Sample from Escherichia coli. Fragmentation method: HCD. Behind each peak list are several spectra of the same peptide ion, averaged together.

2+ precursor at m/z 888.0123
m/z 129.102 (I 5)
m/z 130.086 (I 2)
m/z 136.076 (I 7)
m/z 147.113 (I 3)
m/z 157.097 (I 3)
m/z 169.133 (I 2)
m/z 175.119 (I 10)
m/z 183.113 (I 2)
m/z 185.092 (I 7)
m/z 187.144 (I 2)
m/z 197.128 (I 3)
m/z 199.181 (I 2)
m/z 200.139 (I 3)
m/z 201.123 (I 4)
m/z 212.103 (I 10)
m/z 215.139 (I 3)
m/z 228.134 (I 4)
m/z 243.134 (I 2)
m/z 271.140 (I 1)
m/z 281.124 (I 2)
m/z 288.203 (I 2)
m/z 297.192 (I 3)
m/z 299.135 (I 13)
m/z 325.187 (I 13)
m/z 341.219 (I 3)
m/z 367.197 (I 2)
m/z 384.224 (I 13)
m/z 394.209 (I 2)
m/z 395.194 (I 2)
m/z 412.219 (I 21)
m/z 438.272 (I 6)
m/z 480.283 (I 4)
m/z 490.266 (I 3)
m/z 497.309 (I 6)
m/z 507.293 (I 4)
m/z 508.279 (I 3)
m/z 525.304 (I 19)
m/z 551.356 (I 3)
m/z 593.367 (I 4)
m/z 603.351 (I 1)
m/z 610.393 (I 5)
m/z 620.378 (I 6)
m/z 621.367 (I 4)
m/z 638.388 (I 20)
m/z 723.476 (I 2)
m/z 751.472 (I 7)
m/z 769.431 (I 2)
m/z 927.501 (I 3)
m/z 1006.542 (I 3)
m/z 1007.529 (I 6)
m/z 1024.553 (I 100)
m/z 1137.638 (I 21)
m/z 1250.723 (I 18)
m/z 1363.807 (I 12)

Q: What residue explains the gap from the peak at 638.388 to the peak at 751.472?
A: Taking the difference yields 113.084, in agreement with leucine or isoleucine (L/I), residue mass 113.084.

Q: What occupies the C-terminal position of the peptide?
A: The residue is arginine (R).

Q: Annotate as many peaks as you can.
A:
y1	175.119
y2	288.203
y7	769.431
y9	927.501
y10	1024.553
y11	1137.638
y12	1250.723
y13	1363.807
b2	185.092
b3	299.135
b4	412.219
b5	525.304
b6	638.388
b7	751.472
y10-H2O	1006.542
y10-NH3	1007.529
b3-H2O	281.124
b4-H2O	394.209
b4-NH3	395.194
b5-H2O	507.293
b5-NH3	508.279
b6-H2O	620.378
b6-NH3	621.367
a2	157.097
a3	271.140
a4	384.224
a5	497.309
a6	610.393
a7	723.476
int. NI-CO	200.139
int. PN	212.103
int. NI	228.134
int. PNI	325.187
int. NIL	341.219
int. PNIL	438.272
int. PNILL	551.356

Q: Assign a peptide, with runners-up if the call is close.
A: SPNILLIPGTSSVAHLR (very high, 99%)

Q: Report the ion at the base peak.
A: m/z 1024.553: y10, the last 10 residues (PGTSSVAHLR), charge 1+.

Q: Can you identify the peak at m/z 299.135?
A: At m/z 299.135: b3, corresponding to the first 3 residues (SPN), charge 1+.

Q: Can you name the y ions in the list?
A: y1, y2, y7, y9, y10, y11, y12 and y13.

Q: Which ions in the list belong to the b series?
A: b2, b3, b4, b5, b6 and b7.